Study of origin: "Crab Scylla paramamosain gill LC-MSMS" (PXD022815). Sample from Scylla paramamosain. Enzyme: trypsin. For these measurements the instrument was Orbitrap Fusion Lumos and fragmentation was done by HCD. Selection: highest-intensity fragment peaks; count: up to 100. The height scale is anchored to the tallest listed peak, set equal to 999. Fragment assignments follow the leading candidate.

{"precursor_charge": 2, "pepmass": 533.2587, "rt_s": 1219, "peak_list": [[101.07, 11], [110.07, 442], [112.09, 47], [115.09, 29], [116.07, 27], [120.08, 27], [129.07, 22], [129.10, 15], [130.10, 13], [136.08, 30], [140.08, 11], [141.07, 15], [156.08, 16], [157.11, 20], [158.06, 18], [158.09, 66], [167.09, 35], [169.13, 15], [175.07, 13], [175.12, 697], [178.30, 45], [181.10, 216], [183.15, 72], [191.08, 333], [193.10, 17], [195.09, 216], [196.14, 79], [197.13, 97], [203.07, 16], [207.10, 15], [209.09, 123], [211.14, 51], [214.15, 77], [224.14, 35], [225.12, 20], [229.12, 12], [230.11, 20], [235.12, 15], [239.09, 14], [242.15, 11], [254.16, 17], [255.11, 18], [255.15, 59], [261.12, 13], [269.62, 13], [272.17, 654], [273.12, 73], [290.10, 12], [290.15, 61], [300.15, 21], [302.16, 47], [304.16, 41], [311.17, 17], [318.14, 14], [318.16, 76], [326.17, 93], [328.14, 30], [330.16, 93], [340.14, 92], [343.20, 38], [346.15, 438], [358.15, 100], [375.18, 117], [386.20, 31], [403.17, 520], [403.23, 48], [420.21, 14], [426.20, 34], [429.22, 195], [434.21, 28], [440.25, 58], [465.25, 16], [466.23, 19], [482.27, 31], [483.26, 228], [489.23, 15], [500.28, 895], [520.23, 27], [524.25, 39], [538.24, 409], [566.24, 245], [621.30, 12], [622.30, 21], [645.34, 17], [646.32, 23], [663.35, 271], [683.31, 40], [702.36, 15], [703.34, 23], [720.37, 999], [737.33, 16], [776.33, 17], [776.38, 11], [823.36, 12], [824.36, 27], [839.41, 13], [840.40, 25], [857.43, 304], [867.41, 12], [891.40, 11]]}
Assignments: y1 = 175.12, y2 = 290.15, y3 = 403.23, y4 = 500.28, y5 = 663.35, y6 = 720.37, y7 = 857.43, y7(2+) = 429.22, b2 = 209.09, b3 = 346.15, b4 = 403.17, b5 = 566.24, b7 = 776.38, b8 = 891.40, y1-H2O = 157.11, y1-NH3 = 158.09, y2-NH3 = 273.12, y3-NH3 = 386.20, y4-H2O = 482.27, y4-NH3 = 483.26, y5-H2O = 645.34, y5-NH3 = 646.32, y6-H2O = 702.36, y6-NH3 = 703.34, y7-H2O = 839.41, y7-NH3 = 840.40, y7-H2O(2+) = 420.21, b2-H2O = 191.08, b3-H2O = 328.14, a2 = 181.10, a3 = 318.16, a4 = 375.18, a5 = 538.24, prec-H2O(2+) = 524.25, HG-CO internal = 167.09, PL-CO internal = 183.15, HG internal = 195.09, PL internal = 211.14, LD internal = 229.12, PH internal = 235.12, YP internal = 261.12, GYP internal = 318.14, PLD internal = 326.17, HGY internal = 358.15, YPLD internal = 489.23, Imm-Q = 101.07, Imm-H = 110.07, Imm-R-NH3 = 112.09, Imm-Y = 136.08
Proposed sequence: (pyro)-QPHGYPLDR, near certain, 99%
Modifications: cyclisation to pyroglutamate on the N-terminus
Theoretical neutral mass: 1064.5039 Da
Cleavages seen: 7 of 8
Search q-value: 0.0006